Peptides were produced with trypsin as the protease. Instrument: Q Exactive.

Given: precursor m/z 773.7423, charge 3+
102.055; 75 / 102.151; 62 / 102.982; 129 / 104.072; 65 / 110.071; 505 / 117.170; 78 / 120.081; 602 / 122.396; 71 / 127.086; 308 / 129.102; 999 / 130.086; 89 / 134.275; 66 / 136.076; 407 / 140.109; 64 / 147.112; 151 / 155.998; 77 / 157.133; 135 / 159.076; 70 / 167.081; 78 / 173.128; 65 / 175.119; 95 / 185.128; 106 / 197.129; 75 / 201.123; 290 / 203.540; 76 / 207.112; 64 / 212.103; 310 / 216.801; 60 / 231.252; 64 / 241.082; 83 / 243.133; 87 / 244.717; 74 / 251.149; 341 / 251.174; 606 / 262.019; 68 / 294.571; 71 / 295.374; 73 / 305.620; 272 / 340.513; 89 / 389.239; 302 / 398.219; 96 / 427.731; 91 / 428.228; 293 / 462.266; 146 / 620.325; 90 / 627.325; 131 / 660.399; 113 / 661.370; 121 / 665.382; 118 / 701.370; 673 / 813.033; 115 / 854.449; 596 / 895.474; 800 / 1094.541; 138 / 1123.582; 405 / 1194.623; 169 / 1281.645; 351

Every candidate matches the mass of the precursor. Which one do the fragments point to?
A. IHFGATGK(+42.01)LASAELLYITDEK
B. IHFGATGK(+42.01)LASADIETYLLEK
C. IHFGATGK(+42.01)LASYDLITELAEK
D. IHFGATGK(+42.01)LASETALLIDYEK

Best fit: B

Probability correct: 99%
Identified fragments:
147.112	y1 +K
389.239	y3 +LE
665.382	y5 +YL
895.474	y7 +ET
1123.582	y9 +DI
1194.623	y10 +A
1281.645	y11 +S
251.149	b2 +IH
398.219	b3 +F
627.325	b6 +GAT
854.449	b8 +GK(+42.01)
427.731	b8²⁺
129.102	y1-H2O
130.086	y1-NH3
157.133	internal LA-CO
159.076	internal TG
185.128	internal LA
243.133	internal IE
102.055	immonium E
110.071	immonium H
120.081	immonium F
136.076	immonium Y